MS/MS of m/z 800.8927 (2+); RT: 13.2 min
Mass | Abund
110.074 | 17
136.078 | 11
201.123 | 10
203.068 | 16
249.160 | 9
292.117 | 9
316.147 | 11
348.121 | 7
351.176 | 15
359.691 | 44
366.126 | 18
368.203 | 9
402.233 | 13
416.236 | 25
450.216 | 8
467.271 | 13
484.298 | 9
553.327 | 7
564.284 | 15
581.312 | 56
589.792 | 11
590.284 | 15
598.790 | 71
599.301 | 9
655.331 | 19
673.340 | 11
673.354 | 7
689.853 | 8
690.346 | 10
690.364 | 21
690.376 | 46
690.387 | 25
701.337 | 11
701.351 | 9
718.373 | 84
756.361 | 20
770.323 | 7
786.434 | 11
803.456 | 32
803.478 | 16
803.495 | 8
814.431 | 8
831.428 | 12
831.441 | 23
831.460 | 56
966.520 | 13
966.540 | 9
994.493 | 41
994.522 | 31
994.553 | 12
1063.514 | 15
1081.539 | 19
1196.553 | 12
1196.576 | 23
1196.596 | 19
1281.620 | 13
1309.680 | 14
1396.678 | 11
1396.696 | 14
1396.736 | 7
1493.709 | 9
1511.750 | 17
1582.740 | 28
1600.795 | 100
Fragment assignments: 292.117 = y3; 770.323 = y7; 368.203 = b3; 467.271 = b4; 581.312 = b5; 718.373 = b6; 831.460 = b7; 416.236 = b7(2+); 994.522 = b8; 1081.539 = b9; 1196.576 = b10; 598.790 = b10(2+); 1309.680 = b11; 655.331 = b11(2+); 1396.696 = b12; 1511.750 = b13; 756.361 = b13(2+); 351.176 = b3-17; 564.284 = b5-17; 701.351 = b6-17; 814.431 = b7-17; 589.792 = b10-18(2+); 590.284 = b10-17(2+); 689.853 = b12-18(2+); 690.346 = b12-17(2+); 1493.709 = b13-18; 690.376 = a6; 966.520 = a8; 201.123 = internal LS; 203.068 = internal SD; 316.147 = internal SDL; 348.121 = internal YSD-18; 366.126 = internal YSD; 110.074 = imm(H); 136.078 = imm(Y)
First choice: NPRVNHLYSDLSDA
Confidence: 0.99
Calculated monoisotopic mass: 1599.7641 Da
Precursor error: +4.2 ppm
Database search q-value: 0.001
From protein: Plastin-2 (LCP1, P13796)
Residues: 410-423
Protein's organism: Homo sapiens
Order not shown by the fragments: N1-R3

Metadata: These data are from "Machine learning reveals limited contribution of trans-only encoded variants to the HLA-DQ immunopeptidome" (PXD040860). The sample derives from Homo sapiens. Experimental condition: run type: fraction series; strain: IHW09084; material: HLA-homozygous B lymphoblastoid cells; medium: RPMI with 15% fetal bovine serum and sodium pyruvate; extract: HLA-DQ-bound peptides (SPVL3 antibody affinity eluate); fraction: RP-HPLC fraction 20. The spectra come from peptides that were not subjected to protease digestion. Mass spectrometer: TripleTOF 5600.